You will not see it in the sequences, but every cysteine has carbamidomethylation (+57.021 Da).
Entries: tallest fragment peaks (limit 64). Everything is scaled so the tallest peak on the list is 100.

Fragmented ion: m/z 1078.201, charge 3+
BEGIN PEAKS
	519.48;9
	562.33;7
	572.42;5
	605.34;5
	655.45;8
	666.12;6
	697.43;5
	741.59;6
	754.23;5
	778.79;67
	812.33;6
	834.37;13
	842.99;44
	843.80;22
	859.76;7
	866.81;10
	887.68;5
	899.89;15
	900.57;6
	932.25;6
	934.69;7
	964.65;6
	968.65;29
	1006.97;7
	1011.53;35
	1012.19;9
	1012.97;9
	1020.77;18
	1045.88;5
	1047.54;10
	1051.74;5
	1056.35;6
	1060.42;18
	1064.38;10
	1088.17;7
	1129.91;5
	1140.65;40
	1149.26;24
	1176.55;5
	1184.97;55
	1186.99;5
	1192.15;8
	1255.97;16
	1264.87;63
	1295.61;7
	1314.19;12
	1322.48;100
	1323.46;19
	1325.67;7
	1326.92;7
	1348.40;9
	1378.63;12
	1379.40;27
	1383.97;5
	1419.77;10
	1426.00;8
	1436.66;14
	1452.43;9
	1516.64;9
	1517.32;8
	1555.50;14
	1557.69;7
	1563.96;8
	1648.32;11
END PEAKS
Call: SIEFLDCAQEEIIEPEIETKPEVVETGK
Assignment confidence: 0.90
Close rivals: none close
Modifications: only the fixed ones
Calculated mass: 3231.5745 Da
Explained intensity: 57%
Bond coverage: 12 of 27
Protein: Chemotaxis protein CheA (FXB42_08955, A0A5D0WPC7)
Residues: 280-307
Taxon: Acetobacterium wieringae
Observed mass: 3231.581 Da
Order not shown by the fragments: S1-I2, L5-D6, P15-K28
Fragment annotation:
519.48	y(14)+++
778.79	y(14)++
834.37	y(15)-NH3++ or y(15)-H2O++
842.99	y(15)++
899.89	y(16)++
968.65	y(25)+++ or y(9)-H2O+
1011.53	y(26)+++ or y(18)-H2O++
1020.77	y(18)++
1064.38	b(9)+
1149.26	y(20)++
1184.97	y(21)++
1264.87	y(22)++
1322.48	b(11)+
1323.46	b(11)+ isotope
1378.63	y(24)++
1452.43	y(25)++
1516.64	y(26)++
1555.50	y(14)+

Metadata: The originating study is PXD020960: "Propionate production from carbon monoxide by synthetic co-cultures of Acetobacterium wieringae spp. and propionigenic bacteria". Species listed for the study: Acetobacterium wieringae and Anaerotignum neopropionicum DSM 3847. Cell pellets lysed in SDS buffer with sonication; 60 µg protein run shortly on SDS-PAGE, lane cut into four slices, reduced, alkylated, in-gel trypsin digested, C18 cleanup; nanoLC C18 reversed phase, LTQ-Orbitrap XL positive mode, data-dependent CID MS/MS, label-free quantitation. Conditions of this sample: strain: Acetobacterium wieringae strain JM + Anaerotignum neopropionicum DSM 3847; material: cell pellet; treatment: carbon monoxide with 20 mM acetate; medium: basal medium with 1 mM formate, 0.1 g/L yeast extract, 20 mM acetate, CO/N2/CO2 (50:30:20) headspace; time: day 4; extract: SDS lysate, in-gel trypsin digest; fraction: gel slice 1. Protease for the digest: trypsin. The experiment used CID for fragmentation. MS2 resolution: low (0.5 m/z tolerance).